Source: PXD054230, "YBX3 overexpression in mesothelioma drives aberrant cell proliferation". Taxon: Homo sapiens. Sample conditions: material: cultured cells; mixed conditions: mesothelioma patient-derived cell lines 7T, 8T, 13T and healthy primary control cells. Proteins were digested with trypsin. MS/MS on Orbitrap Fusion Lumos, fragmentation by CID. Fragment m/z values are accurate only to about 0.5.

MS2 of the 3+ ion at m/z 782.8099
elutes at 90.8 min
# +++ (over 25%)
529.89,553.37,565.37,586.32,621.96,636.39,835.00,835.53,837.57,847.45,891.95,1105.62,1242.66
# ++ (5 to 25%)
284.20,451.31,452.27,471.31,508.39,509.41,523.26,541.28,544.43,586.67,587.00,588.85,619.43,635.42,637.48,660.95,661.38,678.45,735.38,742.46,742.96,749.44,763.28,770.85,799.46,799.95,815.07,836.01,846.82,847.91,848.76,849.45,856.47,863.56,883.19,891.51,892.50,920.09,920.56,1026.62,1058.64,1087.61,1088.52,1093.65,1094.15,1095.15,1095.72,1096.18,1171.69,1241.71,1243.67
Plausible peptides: {"(+304.21)-LK(+304.21)EVLEYNAIGGK(+304.21)": "99%"}
Modifications: a TMTpro tag on the N-terminus, a TMTpro tag on K2 and a TMTpro tag on K13; Elemental formula: C89[13C]21H183N19[15N]6O29; Intensity explained: 24%; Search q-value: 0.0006; From protein: Farnesyl pyrophosphate synthase (FDPS, P14324); Organism: Homo sapiens
Explained peaks:
* 451.31 = y1
* 508.39 = y2
* 509.41 = y2 iso1
* 565.37 = y3
* 660.95 = b6++
* 678.45 = y4
* 742.46 = b7++
* 749.44 = y5
* 799.95 = b8++
* 835.00 = b9++
* 863.56 = y6
* 891.95 = b10++
* 920.09 = b11++
* 1026.62 = y7